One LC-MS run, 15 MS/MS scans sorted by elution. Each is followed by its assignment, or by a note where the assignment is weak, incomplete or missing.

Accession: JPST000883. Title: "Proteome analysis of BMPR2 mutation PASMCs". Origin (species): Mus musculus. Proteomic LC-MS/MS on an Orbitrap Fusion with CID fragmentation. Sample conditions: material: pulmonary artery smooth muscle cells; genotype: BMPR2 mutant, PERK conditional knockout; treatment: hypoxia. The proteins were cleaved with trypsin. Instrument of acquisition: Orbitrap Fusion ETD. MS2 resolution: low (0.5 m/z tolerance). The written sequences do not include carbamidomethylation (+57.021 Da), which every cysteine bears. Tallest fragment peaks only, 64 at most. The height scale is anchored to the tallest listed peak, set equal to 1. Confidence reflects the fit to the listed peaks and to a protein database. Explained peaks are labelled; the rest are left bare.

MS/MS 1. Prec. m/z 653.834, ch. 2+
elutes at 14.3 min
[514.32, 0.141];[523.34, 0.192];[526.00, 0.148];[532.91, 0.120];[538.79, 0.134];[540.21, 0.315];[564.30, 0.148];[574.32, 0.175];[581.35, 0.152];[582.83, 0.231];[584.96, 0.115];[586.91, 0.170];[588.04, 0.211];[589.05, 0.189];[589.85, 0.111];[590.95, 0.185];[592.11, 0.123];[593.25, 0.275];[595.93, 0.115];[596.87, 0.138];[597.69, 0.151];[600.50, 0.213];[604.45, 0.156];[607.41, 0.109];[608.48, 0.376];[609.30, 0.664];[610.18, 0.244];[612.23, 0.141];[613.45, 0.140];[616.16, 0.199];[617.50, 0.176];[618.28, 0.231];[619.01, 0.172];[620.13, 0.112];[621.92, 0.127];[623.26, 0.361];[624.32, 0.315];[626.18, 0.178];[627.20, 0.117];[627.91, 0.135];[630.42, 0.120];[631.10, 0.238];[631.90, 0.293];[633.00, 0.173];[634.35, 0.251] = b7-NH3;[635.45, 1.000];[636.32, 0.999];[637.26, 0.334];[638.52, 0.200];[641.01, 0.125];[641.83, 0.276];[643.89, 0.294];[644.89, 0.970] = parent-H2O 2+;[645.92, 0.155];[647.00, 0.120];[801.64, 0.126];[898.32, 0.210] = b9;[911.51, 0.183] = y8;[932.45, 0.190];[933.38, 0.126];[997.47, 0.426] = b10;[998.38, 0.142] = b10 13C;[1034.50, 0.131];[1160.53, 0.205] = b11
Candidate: AAPRPSASCVYK
How sure: 30%
Other contenders: KEATGSQKSQDK - 20%

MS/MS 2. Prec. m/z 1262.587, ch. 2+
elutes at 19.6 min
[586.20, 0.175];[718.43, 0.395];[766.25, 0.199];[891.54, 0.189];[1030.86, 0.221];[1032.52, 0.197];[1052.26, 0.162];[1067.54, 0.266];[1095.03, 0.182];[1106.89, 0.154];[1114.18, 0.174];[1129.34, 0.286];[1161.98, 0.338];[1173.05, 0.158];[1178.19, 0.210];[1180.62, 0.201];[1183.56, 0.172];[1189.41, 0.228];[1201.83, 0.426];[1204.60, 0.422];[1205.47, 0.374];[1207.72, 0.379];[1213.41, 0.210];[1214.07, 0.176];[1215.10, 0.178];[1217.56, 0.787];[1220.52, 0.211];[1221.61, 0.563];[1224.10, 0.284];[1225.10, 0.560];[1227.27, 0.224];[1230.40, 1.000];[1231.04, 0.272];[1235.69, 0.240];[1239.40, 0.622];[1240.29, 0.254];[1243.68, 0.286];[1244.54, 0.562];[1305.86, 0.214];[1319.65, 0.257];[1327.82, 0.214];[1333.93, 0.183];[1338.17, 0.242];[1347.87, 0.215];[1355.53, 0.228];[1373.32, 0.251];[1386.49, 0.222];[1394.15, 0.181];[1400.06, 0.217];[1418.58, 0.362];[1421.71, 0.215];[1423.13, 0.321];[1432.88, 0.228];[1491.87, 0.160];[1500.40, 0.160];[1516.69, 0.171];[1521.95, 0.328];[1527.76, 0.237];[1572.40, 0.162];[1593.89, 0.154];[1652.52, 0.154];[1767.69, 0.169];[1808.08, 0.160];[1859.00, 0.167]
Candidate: unknown

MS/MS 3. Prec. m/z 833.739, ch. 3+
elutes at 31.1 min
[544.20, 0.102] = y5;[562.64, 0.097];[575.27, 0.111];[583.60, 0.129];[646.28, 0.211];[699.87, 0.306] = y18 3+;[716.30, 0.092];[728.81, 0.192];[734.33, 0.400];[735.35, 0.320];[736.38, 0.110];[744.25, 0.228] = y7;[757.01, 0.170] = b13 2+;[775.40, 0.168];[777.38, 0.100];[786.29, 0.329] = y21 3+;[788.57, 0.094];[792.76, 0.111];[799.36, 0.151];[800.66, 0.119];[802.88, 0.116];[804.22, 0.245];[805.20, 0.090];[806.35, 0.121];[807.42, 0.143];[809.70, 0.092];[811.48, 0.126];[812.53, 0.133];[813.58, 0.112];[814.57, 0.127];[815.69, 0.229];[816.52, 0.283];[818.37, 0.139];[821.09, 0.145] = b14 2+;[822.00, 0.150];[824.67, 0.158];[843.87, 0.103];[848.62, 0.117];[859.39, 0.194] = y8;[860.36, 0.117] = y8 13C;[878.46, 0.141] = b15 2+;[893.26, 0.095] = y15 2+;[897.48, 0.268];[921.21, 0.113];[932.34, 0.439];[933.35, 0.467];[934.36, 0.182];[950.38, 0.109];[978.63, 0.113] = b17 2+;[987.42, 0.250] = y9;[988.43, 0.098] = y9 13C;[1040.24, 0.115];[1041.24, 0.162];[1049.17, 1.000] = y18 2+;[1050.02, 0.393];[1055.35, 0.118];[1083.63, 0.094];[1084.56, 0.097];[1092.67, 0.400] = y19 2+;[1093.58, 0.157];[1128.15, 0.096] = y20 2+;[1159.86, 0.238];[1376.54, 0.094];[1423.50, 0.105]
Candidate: (ac)-TTASPSQVRQNYHQDAEAAINR
How sure: 90%
Calculated monoisotopic mass: 2498.1898 Da
Species: Mus musculus
Stretches of unproven order: P5-Q7, V8-H13, A16-E17, A18-R22

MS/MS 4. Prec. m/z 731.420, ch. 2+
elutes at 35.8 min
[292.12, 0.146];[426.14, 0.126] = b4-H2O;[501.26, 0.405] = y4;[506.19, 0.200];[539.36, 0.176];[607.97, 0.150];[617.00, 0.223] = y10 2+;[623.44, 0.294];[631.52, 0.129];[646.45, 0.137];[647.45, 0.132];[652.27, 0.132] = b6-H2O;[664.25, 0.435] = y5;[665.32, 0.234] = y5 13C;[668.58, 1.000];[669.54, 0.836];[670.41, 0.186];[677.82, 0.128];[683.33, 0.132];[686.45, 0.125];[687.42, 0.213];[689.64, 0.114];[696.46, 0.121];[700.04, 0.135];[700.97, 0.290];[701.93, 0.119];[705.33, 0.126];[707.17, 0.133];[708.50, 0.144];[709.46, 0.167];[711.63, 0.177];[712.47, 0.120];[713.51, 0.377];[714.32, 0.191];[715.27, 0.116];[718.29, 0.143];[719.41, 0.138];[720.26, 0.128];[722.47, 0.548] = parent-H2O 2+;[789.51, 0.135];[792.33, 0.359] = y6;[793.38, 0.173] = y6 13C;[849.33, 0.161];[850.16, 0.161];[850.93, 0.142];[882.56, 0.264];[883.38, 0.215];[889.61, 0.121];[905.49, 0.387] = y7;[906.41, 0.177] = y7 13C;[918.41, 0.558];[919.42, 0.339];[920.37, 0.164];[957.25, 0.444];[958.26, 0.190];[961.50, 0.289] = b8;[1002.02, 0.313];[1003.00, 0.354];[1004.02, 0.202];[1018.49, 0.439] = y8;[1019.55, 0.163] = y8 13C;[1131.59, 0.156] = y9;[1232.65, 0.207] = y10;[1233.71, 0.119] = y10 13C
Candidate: TQTILLKYPQEK
How sure: 99%
Calculated monoisotopic mass: 1460.8239 Da
Species: Mus musculus
Stretches of unproven order: T1-Q2, P9-K12

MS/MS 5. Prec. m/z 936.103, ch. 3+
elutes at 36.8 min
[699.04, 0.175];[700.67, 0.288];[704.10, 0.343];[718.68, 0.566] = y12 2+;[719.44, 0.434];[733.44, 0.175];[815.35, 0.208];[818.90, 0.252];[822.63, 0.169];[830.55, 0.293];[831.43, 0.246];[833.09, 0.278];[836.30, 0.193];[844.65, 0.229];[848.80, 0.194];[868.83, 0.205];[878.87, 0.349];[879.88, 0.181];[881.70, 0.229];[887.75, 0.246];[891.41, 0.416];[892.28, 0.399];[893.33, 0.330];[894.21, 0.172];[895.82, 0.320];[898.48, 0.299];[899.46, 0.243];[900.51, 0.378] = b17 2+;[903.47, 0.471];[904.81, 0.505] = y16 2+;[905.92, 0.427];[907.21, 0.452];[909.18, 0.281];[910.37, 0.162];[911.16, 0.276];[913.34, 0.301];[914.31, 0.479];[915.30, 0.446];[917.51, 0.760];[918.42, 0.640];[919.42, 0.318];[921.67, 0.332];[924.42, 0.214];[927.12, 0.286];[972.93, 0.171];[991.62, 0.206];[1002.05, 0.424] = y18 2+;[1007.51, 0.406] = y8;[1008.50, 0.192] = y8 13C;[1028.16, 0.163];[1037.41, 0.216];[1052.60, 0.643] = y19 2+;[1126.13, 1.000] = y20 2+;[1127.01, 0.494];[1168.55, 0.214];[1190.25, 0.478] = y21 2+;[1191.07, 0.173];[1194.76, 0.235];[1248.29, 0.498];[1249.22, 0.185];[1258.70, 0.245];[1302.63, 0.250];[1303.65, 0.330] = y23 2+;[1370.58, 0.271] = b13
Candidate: EAVQKFTGHGAEDSRADQFANEWGR
How sure: 90%
Calculated monoisotopic mass: 2805.2855 Da
Species: Mus musculus
Stretches of unproven order: E1-A2, V3-Q4, G8-H9, G10-D13, S14-D17, Q18-R25

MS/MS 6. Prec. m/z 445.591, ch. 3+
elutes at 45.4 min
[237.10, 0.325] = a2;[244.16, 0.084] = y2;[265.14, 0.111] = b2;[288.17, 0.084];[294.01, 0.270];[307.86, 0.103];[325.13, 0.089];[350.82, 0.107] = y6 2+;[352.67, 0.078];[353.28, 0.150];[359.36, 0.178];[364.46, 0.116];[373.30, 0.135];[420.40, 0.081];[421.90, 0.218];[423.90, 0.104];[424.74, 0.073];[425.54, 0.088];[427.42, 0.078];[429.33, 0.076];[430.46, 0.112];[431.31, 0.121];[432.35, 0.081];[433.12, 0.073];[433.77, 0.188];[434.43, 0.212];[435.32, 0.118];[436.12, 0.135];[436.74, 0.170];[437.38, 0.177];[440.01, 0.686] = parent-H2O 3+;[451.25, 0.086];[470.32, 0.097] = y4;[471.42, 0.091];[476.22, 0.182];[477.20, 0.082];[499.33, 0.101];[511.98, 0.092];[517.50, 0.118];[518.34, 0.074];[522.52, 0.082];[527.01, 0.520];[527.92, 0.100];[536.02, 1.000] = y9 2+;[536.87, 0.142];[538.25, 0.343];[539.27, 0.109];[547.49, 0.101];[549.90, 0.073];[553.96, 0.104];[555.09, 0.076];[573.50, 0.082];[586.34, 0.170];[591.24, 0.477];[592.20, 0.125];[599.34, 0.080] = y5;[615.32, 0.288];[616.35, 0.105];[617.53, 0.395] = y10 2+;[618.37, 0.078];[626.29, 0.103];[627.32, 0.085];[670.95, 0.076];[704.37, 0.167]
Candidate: TYEKLTEIIPK
How sure: 60%

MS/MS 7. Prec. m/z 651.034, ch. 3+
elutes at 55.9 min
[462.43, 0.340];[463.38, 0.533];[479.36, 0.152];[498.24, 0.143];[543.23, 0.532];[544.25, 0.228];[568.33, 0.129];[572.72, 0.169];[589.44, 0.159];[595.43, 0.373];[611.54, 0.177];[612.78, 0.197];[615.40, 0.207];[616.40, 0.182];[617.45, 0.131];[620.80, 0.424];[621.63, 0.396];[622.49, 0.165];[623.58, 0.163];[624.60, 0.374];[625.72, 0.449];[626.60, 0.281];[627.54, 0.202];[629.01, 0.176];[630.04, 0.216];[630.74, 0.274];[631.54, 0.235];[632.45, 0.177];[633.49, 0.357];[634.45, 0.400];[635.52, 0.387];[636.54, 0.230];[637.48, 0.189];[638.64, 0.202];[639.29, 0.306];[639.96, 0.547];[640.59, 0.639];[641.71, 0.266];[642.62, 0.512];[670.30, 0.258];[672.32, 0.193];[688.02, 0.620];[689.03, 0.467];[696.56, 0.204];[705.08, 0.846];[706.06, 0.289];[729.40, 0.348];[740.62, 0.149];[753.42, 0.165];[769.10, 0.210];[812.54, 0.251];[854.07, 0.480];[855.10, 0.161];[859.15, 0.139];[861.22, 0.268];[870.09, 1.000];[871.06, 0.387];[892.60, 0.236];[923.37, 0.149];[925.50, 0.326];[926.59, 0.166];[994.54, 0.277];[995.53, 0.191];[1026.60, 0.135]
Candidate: no peptide assigned

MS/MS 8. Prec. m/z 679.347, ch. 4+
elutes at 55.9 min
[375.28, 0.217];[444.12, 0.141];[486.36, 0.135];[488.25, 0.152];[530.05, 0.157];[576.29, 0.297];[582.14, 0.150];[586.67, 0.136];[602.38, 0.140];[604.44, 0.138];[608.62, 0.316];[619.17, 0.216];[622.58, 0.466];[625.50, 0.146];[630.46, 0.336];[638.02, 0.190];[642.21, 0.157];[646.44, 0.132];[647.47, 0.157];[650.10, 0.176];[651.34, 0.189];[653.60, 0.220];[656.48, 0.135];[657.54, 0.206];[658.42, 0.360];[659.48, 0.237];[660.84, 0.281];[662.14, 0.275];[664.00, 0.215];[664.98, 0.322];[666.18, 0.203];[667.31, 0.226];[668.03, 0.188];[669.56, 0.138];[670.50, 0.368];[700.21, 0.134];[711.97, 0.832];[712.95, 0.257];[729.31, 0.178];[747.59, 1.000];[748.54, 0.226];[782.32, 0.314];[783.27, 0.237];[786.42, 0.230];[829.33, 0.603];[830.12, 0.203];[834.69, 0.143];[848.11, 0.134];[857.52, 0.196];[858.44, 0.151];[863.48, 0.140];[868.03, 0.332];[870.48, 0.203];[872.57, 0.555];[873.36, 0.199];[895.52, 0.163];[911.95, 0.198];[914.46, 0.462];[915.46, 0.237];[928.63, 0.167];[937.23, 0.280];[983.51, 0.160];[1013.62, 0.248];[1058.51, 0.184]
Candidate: no peptide assigned

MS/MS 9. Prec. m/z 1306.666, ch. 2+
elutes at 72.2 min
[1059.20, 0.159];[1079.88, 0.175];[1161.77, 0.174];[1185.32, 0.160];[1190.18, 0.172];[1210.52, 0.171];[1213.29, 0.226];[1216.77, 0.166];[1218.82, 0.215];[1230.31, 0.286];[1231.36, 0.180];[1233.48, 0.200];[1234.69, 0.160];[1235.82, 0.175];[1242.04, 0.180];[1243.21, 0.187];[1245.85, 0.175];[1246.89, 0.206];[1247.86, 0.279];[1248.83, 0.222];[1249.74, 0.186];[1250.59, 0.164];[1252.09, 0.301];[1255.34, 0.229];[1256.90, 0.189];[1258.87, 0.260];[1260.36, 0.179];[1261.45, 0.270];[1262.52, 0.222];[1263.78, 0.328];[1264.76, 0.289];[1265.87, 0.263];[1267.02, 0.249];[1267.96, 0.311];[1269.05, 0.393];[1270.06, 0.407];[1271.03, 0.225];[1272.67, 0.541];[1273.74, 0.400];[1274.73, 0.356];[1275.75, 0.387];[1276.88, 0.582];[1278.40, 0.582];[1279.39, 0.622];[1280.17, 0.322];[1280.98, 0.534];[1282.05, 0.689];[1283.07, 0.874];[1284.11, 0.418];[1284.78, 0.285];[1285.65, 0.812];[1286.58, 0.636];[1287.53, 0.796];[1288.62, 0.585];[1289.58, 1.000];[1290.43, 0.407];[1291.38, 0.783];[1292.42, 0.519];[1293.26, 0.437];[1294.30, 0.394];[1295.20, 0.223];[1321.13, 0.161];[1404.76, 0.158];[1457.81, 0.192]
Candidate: not identified

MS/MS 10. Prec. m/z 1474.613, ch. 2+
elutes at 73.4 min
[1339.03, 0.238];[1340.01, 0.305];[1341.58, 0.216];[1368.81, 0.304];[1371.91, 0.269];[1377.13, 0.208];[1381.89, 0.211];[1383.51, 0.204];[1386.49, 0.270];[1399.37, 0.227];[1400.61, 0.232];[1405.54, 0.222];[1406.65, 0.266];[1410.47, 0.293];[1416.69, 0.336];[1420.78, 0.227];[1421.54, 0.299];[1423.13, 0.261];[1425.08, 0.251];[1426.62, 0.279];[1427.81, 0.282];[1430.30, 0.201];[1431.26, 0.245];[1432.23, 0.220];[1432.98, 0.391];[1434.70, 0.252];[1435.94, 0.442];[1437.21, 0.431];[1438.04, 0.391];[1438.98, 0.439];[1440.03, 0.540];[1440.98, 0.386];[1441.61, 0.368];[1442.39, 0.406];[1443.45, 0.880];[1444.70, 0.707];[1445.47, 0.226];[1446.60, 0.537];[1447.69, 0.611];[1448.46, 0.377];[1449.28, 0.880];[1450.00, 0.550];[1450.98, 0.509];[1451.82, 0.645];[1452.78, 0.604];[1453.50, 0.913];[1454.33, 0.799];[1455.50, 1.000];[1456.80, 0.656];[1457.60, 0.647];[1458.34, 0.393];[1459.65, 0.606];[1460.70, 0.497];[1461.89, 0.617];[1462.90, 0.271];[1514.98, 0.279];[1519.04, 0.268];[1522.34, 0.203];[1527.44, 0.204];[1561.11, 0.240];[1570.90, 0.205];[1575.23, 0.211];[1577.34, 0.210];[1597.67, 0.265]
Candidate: unknown

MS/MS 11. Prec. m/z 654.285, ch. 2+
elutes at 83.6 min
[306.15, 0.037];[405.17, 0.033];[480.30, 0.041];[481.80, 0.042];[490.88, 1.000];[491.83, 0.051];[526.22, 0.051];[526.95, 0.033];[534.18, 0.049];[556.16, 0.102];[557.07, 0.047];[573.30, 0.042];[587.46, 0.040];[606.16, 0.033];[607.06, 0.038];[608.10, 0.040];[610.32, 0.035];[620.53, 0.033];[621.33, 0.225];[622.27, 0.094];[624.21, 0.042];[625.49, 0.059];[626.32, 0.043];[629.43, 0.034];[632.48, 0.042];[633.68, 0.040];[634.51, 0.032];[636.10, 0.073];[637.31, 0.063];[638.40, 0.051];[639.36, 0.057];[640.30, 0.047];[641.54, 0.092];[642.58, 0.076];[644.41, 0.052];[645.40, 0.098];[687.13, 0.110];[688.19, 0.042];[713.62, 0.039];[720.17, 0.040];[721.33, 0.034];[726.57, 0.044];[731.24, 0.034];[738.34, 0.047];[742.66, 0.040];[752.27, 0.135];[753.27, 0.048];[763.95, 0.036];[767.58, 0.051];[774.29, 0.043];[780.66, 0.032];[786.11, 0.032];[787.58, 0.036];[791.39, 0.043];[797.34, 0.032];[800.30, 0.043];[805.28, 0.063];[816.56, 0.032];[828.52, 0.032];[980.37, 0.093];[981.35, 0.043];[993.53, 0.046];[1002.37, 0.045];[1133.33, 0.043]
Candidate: no reliable match

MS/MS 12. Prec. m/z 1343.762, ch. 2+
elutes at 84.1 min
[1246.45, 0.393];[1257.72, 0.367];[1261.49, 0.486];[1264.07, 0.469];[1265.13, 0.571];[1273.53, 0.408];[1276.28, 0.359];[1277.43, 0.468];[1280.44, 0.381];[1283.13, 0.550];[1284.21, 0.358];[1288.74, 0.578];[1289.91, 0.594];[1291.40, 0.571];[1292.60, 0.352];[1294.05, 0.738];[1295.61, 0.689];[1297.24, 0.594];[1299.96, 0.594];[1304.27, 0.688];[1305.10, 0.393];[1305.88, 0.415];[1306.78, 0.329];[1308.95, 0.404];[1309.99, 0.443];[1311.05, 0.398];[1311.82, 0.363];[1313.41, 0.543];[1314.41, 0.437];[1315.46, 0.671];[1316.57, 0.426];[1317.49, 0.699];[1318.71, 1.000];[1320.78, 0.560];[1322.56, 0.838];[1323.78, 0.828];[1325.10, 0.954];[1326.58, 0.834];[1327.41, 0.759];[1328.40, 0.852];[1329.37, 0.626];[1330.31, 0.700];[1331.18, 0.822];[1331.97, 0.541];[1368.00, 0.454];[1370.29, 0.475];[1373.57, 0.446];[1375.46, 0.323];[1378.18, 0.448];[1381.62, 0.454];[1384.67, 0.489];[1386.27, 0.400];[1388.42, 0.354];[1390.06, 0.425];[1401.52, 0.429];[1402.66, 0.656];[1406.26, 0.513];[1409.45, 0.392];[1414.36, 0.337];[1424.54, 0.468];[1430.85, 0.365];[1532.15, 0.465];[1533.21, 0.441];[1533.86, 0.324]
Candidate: unknown

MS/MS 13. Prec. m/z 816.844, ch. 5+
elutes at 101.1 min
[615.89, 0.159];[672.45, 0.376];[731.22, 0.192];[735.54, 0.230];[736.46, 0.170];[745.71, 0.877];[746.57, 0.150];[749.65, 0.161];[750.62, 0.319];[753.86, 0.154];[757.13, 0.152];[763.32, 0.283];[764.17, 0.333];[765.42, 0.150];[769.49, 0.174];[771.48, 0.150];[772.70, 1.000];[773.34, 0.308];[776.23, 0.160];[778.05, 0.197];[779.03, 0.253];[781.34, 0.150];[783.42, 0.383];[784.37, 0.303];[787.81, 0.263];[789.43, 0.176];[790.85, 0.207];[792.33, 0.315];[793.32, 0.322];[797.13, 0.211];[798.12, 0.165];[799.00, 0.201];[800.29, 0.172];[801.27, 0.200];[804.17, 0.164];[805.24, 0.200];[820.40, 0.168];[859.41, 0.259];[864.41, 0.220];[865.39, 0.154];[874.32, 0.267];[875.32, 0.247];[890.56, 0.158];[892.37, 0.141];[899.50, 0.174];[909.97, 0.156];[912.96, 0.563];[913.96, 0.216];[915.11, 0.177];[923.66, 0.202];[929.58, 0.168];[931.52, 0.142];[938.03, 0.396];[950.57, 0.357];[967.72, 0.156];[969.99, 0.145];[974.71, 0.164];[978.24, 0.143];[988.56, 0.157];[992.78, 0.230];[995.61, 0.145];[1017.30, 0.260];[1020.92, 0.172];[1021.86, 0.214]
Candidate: not identified

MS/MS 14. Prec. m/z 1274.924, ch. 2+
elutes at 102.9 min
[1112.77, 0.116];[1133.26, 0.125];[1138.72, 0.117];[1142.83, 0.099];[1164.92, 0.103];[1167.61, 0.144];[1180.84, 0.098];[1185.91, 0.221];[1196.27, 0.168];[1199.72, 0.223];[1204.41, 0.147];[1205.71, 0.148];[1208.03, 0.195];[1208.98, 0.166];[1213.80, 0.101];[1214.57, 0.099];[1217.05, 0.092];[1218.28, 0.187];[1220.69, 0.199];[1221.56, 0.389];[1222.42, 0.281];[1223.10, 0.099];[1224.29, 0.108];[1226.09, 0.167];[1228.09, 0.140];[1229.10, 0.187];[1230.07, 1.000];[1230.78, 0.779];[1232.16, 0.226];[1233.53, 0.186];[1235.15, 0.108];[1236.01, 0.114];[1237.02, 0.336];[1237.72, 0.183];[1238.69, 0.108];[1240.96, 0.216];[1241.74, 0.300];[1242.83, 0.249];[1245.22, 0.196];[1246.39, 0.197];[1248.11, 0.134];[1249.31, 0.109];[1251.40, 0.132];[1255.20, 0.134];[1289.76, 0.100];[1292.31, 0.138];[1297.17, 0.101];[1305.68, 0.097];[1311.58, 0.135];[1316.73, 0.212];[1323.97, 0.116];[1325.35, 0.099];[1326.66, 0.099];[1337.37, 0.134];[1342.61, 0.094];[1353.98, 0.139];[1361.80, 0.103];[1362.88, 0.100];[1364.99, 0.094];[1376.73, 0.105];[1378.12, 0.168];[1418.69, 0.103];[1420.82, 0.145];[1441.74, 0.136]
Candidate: no peptide assigned

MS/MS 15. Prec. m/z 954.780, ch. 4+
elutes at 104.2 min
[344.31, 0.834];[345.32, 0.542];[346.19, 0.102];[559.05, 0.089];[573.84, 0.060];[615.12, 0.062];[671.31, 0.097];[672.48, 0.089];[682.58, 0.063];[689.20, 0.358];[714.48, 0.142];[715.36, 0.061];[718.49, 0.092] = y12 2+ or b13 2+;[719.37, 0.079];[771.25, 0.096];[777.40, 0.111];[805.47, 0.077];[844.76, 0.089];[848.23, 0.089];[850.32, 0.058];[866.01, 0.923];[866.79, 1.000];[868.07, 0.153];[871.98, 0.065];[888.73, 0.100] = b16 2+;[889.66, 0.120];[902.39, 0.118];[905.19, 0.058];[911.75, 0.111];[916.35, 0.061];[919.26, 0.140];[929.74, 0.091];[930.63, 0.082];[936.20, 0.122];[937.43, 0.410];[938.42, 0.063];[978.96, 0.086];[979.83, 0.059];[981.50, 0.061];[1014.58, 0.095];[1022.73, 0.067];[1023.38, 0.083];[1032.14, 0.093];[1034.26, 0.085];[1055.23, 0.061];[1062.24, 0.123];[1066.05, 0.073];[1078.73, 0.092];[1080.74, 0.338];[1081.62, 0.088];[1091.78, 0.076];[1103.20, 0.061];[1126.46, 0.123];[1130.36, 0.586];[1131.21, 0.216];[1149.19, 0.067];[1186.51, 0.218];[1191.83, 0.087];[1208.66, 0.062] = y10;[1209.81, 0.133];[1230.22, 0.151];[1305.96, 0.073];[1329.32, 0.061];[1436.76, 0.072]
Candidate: QLSLSPEEYVFAALNLYTDIINIFLYILTIIGR
How sure: 60%